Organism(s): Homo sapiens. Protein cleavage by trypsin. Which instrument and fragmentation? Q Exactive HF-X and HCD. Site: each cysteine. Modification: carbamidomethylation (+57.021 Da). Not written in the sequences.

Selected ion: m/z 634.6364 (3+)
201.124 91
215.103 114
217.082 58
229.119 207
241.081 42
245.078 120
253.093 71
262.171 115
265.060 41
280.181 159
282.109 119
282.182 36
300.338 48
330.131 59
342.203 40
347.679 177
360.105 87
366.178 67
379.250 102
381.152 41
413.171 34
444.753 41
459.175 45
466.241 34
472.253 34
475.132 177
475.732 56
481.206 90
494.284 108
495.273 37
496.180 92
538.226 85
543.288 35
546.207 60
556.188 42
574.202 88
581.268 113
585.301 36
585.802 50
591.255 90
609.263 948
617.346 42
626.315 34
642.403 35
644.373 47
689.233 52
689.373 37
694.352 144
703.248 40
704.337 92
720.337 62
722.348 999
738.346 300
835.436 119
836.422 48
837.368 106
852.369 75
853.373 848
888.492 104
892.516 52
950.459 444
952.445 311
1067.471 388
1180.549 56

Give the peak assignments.
y2 +EK[Label:2H(4)] at 280.181, y3 +V at 379.250, y6 +EDD at 738.346, y7 +D at 853.373, y8 +V at 952.445, y9 +D at 1067.471, y10 +L at 1180.549, b2 +LD at 229.119, b3 +H at 366.178, b4 +D at 481.206, b5 +G at 538.226, b6 +A at 609.263, b7 +I at 722.348, b8 +L at 835.436, b9 +D at 950.459, b9++ at 475.732, y2-H2O at 262.171, y6-H2O at 720.337, b6-H2O at 591.255, b7-H2O at 704.337, a2 at 201.124, a6 at 581.268, a7 at 694.352, DV internal at 215.103, DE-CO internal at 217.082, DE internal at 245.078, DH internal at 253.093, DVD internal at 330.131, ILD internal at 342.203, DED internal at 360.105, HDGA internal at 381.152, DVDE internal at 459.175, DEDD internal at 475.132

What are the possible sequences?
LDHDGAILDVDEDDVEK[Label:2H(4)]
Estimated probability: 0.99

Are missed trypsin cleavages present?
Count: 0.